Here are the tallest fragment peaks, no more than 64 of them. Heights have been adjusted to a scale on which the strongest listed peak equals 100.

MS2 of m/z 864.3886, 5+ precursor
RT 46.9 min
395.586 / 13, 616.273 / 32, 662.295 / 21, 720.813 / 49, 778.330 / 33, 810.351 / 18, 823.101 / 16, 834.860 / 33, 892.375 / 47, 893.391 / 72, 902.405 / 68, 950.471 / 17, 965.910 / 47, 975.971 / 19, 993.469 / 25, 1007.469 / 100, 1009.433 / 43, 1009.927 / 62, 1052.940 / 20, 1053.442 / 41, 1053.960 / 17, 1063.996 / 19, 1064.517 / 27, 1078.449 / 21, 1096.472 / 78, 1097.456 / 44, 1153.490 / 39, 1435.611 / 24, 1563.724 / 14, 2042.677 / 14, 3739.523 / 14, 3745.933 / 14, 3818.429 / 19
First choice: RSAAEM(+15.99)YGSVTEHPSPSPLLSSSFDLDYDFQRDYYDR (90%)
Mass error: -3.9 ppm
Matched intensity: 72%
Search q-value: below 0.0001
Protein match: Heterogeneous nuclear ribonucleoproteins C1/C2 (HNRNPC, P07910)
Measured neutral mass: 4316.907 Da
Interpreted peaks: 616.273 [y(4)] | 662.295 [b(6)] | 720.813 [y(10)(2+)] | 778.330 [y(11)(2+)] | 810.351 [b(15)(2+)] | 834.860 [y(12)(2+)] | 892.375 [y(13)(2+)] | 893.391 [b(17)-H2O(2+)] | 902.405 [b(17)(2+)] | 965.910 [y(14)(2+)] | 1007.469 [b(19)(2+)] | 1009.433 [y(15)(2+)] | 1009.927 [y(15)(2+) 13C] | 1052.940 [y(16)(2+)] | 1053.442 [y(16)(2+) 13C] | 1063.996 [b(20)(2+)] | 1096.472 [y(17)(2+)] | 1435.611 [b(13)]

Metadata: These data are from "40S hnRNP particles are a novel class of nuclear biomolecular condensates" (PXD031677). Source organism: Homo sapiens. Cleavage enzyme: trypsin.